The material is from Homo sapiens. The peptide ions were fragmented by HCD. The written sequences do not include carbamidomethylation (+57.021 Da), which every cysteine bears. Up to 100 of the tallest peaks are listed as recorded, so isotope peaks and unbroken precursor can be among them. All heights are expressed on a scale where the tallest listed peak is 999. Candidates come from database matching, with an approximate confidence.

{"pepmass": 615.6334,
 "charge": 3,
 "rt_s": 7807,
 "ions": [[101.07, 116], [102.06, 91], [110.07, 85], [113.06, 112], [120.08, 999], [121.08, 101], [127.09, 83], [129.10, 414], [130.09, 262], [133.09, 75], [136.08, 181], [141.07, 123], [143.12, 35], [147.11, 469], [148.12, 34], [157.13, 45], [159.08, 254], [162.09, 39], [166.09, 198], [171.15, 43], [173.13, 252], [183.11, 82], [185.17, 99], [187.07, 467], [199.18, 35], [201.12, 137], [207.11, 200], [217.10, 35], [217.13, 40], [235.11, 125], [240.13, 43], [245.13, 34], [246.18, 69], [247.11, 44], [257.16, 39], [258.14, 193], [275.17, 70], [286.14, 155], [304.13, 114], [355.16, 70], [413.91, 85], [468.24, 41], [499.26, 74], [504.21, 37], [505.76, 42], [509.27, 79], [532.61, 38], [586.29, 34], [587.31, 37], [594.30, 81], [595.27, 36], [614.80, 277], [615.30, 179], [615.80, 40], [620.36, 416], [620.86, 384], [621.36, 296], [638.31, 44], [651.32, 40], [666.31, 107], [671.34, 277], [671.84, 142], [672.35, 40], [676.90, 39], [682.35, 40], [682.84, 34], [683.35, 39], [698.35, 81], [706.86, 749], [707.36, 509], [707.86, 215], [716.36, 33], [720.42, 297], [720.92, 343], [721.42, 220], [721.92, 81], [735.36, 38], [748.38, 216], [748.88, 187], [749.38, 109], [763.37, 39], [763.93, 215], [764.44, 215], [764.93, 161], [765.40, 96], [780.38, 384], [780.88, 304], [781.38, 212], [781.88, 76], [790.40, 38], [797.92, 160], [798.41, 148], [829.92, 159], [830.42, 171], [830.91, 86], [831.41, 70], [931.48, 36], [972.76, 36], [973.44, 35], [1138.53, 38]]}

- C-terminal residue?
  K, lysine.

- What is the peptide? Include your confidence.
  * GEVM[Oxidation]AIGRTFEESFQK | very high, 99%

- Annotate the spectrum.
  147.11 (y1) | 275.17 (y2) | 509.27 (y4) | 638.31 (y5) | 586.29 (y9²⁺) | 671.34 (y11²⁺) | 706.86 (y12²⁺) | 780.38 (y13²⁺) | 829.92 (y14²⁺) | 187.07 (b2) | 286.14 (b3) | 504.21 (b5) | 931.48 (b9) | 129.10 (y1-H2O) | 130.09 (y1-NH3) | 257.16 (y2-H2O) | 698.35 (y12-NH3²⁺) | 748.38 (y13-CH4SO²⁺) | 797.92 (y14-CH4SO²⁺) | 159.08 (a2) | 258.14 (a3) | 594.30 (p-CH4SO³⁺) | 207.11 (internal SF-CO) | 217.10 (internal SF-H2O) | 235.11 (internal SF) | 247.11 (internal VM[Oxidation]) | 101.07 (Imm-Q) | 102.06 (Imm-E) | 120.08 (Imm-F) | 121.08 (Imm-F isotope) | 148.12 (y1 isotope) | 671.84 (y11²⁺ isotope) | 707.36 (y12²⁺ isotope) | 707.86 (y12²⁺ 2nd isotope) | 748.88 (y13-CH4SO²⁺ isotope) | 749.38 (y13-CH4SO²⁺ 2nd isotope) | 780.88 (y13²⁺ isotope) | 781.38 (y13²⁺ 2nd isotope) | 781.88 (y13²⁺ 3rd isotope) | 830.42 (y14²⁺ isotope)

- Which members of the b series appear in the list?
  b2, b3, b5 and b9.

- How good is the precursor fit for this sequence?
  Using the theoretical m/z of 615.6331, one obtains an error of +0.5 ppm.